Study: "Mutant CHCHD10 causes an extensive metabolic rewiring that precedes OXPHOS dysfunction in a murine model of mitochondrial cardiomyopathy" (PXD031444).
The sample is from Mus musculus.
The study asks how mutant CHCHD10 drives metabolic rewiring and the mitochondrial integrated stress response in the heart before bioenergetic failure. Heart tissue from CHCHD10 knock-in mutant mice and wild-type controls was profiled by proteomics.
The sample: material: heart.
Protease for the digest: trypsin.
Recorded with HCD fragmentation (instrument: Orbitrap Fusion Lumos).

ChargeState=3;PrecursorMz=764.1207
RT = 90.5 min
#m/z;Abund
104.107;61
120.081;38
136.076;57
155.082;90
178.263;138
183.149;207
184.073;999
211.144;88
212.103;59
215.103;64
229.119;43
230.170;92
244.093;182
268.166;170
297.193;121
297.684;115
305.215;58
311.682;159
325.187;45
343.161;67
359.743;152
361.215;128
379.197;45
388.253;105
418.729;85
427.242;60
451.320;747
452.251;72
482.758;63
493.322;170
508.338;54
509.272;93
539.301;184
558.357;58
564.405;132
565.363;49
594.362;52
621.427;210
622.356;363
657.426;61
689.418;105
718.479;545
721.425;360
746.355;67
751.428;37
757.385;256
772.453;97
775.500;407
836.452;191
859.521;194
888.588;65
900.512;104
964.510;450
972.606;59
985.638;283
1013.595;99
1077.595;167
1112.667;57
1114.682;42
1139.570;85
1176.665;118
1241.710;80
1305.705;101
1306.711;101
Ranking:
1. (+304.21)-M(+15.99)GLVDQLVEPLGPGIK(+304.21) | 99%
Modified residues: a TMTpro tag on the N-terminus, oxidation on M1 and a TMTpro tag on K16
Molecular formula: C91[13C]14H178N20[15N]4O29S
Theoretical neutral mass: 2289.3263 Da
Share of listed intensity explained: 67%
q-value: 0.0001
Source protein: Trifunctional enzyme subunit alpha, mitochondrial (Hadha, Q8BMS1)
Protein positions: 215-230
Observed mass: 2289.340 Da
Order not shown by the fragments: none
Fragment assignments:
ion	m/z
y1+	451.32
y4+	718.48
b6+	964.51
y5+	775.50
b3+	622.36
b4+	721.43
y7+	985.64
y3+	621.43
PL-CO internal	183.15
b5+	836.45
DQ internal	244.09
PLG internal	268.17
y7++	493.32
b7+	1077.60
y4++	359.74
y2+	564.41
b8+	1176.67
y5++	388.25
b6-CH4SO+	900.51
b9+ iso1	1306.71
b9+	1305.71
b7-CH4SO+	1013.60
b5-CH4SO+	772.45
b2+	509.27
GP internal	155.08
PL internal	211.14
b9-CH4SO+	1241.71
b1+	452.25
VDQ internal	343.16
y6+	888.59
VD internal	215.10
b4-CH4SO+	657.43
GPG internal	212.10
b3-CH4SO+	558.36
tag ion	305.22
b8-CH4SO+	1112.67
a3+	594.36
LGPG internal	325.19
VE internal	229.12
y8+	1114.68